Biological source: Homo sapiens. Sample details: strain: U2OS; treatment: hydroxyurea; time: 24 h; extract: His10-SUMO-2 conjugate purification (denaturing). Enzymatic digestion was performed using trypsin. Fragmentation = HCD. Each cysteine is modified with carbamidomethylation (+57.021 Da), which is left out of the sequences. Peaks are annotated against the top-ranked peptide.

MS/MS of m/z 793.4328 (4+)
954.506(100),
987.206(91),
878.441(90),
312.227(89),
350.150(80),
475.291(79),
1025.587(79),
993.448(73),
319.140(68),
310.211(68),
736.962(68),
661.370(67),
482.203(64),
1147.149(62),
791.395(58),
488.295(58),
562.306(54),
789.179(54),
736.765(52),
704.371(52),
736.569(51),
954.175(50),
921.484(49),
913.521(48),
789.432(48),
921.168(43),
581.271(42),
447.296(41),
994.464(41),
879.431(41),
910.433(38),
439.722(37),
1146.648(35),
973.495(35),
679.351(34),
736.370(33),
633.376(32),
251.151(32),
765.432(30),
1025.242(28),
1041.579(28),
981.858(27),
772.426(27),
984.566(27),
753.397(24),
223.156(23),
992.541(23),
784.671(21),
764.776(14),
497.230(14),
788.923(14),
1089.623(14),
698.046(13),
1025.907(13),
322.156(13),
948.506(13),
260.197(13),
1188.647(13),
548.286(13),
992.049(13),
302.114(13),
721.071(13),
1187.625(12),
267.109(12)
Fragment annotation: 488.295 [y4], 704.371 [y6], 791.395 [y7], 878.441 [y8], 439.722 [y8^2+], 993.448 [y9], 497.230 [y9^2+], 921.168 [y25^3+], 954.175 [y26^3+], 987.206 [y27^3+], 310.211 [b3], 1146.648 [b21^2+], 764.776 [b21^3+], 788.923 [parent-17^4+], 312.227 [internal LVV], 789.179 [parent-17^4+ iso1], 789.432 [parent-17^4+ iso2], 954.506 [y26^3+ iso1], 1147.149 [b21^2+ iso1]
Interpretation: PLVVQVPTFARRSNVLTGLQDSSTDNRAK with an M+1 precursor (prob. 0.35) or PLVVQVPTFARRSN[+0.9840]VLTGLQDSSTDNRAK (prob. 0.25) or PLVVQ[+0.9840]VPTFARRSNVLTGLQDSSTDNRAK (prob. 0.20) or PLVVQVPTFARRSNVLTGLQ[+0.9840]DSSTDNRAK (prob. 0.10)
Measured neutral mass: 3169.702 Da (M+1 peak)